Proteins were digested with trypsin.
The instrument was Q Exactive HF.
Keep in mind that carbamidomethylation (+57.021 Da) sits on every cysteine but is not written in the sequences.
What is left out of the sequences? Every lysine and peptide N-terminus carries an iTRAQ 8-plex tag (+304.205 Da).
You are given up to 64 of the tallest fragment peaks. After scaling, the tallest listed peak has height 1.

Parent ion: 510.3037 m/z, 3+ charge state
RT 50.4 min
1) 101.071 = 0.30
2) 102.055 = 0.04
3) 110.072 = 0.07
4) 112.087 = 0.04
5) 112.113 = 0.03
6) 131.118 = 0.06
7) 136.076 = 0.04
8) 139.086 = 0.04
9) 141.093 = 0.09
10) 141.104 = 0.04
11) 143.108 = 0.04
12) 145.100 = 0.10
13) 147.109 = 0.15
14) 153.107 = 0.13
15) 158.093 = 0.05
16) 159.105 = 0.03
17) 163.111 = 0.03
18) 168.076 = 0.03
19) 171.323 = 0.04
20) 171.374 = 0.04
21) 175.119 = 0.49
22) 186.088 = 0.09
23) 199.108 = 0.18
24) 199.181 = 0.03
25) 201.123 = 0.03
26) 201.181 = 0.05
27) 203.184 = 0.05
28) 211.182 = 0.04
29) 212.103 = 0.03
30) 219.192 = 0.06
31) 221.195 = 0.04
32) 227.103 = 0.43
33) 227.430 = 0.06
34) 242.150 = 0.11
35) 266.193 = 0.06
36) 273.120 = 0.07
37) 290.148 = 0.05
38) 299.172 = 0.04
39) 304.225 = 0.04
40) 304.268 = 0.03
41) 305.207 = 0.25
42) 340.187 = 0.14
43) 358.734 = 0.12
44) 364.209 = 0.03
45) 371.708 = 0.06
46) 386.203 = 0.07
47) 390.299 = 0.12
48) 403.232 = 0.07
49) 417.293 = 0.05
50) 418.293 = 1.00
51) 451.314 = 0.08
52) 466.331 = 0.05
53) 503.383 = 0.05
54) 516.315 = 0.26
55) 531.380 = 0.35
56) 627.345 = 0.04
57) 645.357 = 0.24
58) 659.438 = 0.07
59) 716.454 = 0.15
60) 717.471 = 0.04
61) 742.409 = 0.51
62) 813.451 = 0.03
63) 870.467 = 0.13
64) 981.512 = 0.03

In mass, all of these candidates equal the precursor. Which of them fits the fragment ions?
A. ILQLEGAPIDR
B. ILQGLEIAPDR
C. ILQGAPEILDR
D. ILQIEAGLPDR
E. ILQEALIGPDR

Candidate C.

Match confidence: confident, 99%
Fragment matches: 175.119 (y1), 290.148 (y2), 403.232 (y3), 516.315 (y4), 645.357 (y5), 742.409 (y6), 371.708 (y6²⁺), 813.451 (y7), 870.467 (y8), 418.293 (b1), 531.380 (b2), 659.438 (b3), 716.454 (b4), 158.093 (y1-NH3), 273.120 (y2-NH3), 386.203 (y3-NH3), 627.345 (y5-H2O), 390.299 (a1), 503.383 (a2), 186.088 (internal QG), 199.108 (internal PE-CO), 227.103 (internal PE), 242.150 (internal LQ), 299.172 (internal LQG), 340.187 (internal PEI), 101.071 (imm Q), 102.055 (imm E), 112.087 (imm R-NH3)